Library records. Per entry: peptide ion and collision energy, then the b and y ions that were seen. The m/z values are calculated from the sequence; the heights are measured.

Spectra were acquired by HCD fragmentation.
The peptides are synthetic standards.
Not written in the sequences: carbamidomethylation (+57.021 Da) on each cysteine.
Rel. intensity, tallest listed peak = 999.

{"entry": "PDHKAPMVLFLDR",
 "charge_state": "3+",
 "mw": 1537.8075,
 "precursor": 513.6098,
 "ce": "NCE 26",
 "ions": {"175.119": [130, "y1"], "213.087": [83, "b2"], "239.624": [10, "b4++"], "275.143": [30, "b5++"], "275.653": [106, "y4++"], "290.146": [93, "y2"], "323.669": [89, "b6++"], "332.195": [166, "y5++"], "350.146": [44, "b3"], "381.729": [25, "y6++"], "389.189": [324, "b7++"], "403.230": [407, "y3"], "438.723": [770, "b8++"], "478.241": [48, "b4"], "495.265": [496, "b9++"], "495.776": [403, "y8++"], "549.278": [116, "b5"], "550.298": [999, "y4"], "568.800": [90, "b10++"], "595.342": [25, "y10++"], "625.342": [14, "b11++"], "663.382": [608, "y5"], "663.871": [106, "y11++"], "682.855": [16, "b12++"], "721.385": [53, "y12++"], "762.451": [158, "y6"], "777.371": [70, "b7"], "876.440": [94, "b8"], "893.491": [33, "y7"], "989.524": [20, "b9"], "990.544": [42, "y8"], "1061.581": [16, "y9"]}}

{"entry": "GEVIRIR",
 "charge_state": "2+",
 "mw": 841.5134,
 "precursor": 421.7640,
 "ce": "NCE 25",
 "ions": {"175.119": [449, "y1"], "187.071": [325, "b2"], "278.166": [2, "b5++"], "279.198": [59, "y4++"], "286.140": [174, "b3"], "288.203": [87, "y2"], "328.732": [999, "y5++"], "393.253": [36, "y6++"], "399.224": [16, "b4"], "444.304": [43, "y3"], "555.325": [123, "b5"], "557.388": [54, "y4"], "656.457": [32, "y5"], "668.409": [120, "b6"]}}

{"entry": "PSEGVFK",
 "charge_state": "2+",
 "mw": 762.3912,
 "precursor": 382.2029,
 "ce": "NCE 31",
 "ions": {"147.113": [354, "y1"], "185.092": [157, "b2"], "294.181": [701, "y2"], "314.135": [72, "b3"], "371.156": [190, "b4"], "393.250": [40, "y3"], "450.271": [233, "y4"], "470.225": [127, "b5"], "579.314": [183, "y5"], "666.346": [999, "y6"]}}

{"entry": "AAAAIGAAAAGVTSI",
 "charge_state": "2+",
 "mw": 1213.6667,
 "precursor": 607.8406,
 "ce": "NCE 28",
 "ions": {"132.102": [273, "y1"], "143.081": [155, "b2"], "214.119": [438, "b3"], "219.134": [999, "y2"], "285.156": [938, "b4"], "320.182": [426, "y3"], "398.240": [414, "b5"], "419.250": [23, "y4"], "455.261": [193, "b6"], "476.271": [79, "y5"], "526.298": [318, "b7"], "547.309": [110, "y6"], "597.336": [325, "b8"], "618.346": [95, "y7"], "668.373": [310, "b9"], "689.383": [106, "y8"], "739.410": [194, "b10"], "760.420": [13, "y9"], "796.431": [319, "b11"], "817.441": [119, "y10"], "895.500": [159, "b12"], "930.525": [60, "y11"], "996.547": [68, "b13"], "1001.563": [11, "y12"]}}

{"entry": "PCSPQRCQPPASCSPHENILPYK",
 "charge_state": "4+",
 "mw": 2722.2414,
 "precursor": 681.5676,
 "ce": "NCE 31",
 "ions": {"147.113": [385, "y1"], "258.091": [524, "b2"], "310.176": [166, "y2"], "345.123": [225, "b3"], "407.229": [999, "y3"], "507.716": [479, "b8++"], "520.313": [130, "y4"], "555.801": [247, "y9++"], "556.242": [106, "b9++"], "570.615": [268, "y15+++"], "640.287": [122, "b11++"], "697.625": [408, "b18+++"], "722.848": [69, "y12++"], "726.335": [231, "b6"], "735.319": [478, "b19+++"], "758.367": [138, "y13++"], "761.365": [127, "y19+++"], "773.014": [145, "b20+++"], "793.716": [454, "y20+++"], "806.893": [204, "y14++"], "822.727": [662, "y21+++"], "855.419": [500, "y15++"], "876.070": [312, "y22+++"], "1014.424": [184, "b8"]}}

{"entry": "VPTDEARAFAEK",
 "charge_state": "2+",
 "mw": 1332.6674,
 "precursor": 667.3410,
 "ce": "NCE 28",
 "ions": {"147.113": [79, "y1"], "197.128": [51, "b2"], "276.155": [40, "y2"], "298.176": [19, "b3"], "347.193": [34, "y3"], "413.203": [22, "b4"], "461.243": [27, "y8++"], "494.248": [13, "b9++"], "494.261": [13, "y4"], "518.757": [9, "y9++"], "529.767": [9, "b10++"], "542.246": [15, "b5"], "565.298": [10, "y5"], "569.280": [69, "y10++"], "594.288": [53, "b11++"], "617.807": [999, "y11++"], "721.399": [11, "y6"], "769.384": [7, "b7"], "792.436": [29, "y7"], "840.421": [7, "b8"], "921.479": [33, "y8"], "987.489": [27, "b9"], "1036.506": [33, "y9"], "1058.526": [37, "b10"], "1137.553": [102, "y10"], "1187.569": [54, "b11"], "1234.606": [33, "y11"]}}

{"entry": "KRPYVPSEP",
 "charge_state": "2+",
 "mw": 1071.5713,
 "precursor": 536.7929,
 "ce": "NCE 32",
 "ions": {"116.071": [999, "y1"], "245.113": [40, "y2"], "285.203": [73, "b2"], "322.698": [31, "b5++"], "332.145": [16, "y3"], "371.224": [95, "b6++"], "414.740": [68, "b7++"], "429.198": [200, "y4"], "479.261": [335, "b8++"], "545.319": [29, "b4"], "644.388": [542, "b5"], "741.441": [16, "b6"], "788.383": [18, "y7"], "828.473": [136, "b7"], "957.515": [642, "b8"]}}

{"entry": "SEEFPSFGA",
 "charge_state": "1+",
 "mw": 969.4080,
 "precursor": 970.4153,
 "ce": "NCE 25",
 "ions": {"217.082": [37, "b2"], "294.145": [65, "y3"], "346.124": [122, "b3"], "381.177": [21, "y4"], "478.230": [999, "y5"], "493.193": [80, "b4"], "590.246": [45, "b5"], "625.298": [150, "y6"], "677.278": [57, "b6"], "754.341": [21, "y7"], "824.346": [112, "b7"], "881.368": [35, "b8"]}}